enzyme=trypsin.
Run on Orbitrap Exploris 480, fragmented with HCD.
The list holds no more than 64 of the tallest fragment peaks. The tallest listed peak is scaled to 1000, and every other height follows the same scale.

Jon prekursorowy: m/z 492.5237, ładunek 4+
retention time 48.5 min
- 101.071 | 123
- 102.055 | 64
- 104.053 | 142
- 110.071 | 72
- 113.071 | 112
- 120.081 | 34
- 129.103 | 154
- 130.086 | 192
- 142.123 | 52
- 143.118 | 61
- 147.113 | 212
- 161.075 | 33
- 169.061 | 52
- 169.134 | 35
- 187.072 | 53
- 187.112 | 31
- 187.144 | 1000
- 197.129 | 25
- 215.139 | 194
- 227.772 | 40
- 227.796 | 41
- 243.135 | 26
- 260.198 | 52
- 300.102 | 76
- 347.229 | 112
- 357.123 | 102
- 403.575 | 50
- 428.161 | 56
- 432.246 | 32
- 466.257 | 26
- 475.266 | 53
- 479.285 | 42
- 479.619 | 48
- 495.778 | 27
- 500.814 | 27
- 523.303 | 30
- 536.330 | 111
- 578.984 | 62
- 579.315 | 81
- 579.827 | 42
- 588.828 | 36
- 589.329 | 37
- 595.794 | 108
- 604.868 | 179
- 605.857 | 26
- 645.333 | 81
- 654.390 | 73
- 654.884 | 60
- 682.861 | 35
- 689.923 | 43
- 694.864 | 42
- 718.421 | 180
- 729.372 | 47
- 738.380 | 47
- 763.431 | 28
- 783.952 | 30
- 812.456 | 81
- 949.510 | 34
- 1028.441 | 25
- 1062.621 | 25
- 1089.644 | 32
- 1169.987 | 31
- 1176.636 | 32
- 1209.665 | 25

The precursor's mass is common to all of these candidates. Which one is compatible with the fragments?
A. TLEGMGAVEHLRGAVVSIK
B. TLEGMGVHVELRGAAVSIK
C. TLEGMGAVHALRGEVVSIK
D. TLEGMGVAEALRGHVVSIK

Answer: C

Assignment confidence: confident
Peak identities: 102.055 immonium E; 104.053 immonium M; 110.071 immonium H; 129.103 y1-18; 130.086 y1-17; 147.113 y1; 169.061 internal EG-18; 187.072 internal EG; 187.144 a2; 197.129 b2-18; 215.139 b2; 243.135 internal LE; 260.198 y2; 347.229 y3; 403.575 y11(3+); 479.285 y14(3+); 479.619 y14(3+) isotope; 500.814 y9(2+); 536.330 y10(2+); 604.868 y11(2+); 654.390 y12(2+); 689.923 y13(2+); 718.421 y14(2+); 783.952 y15(2+); 812.456 y16(2+)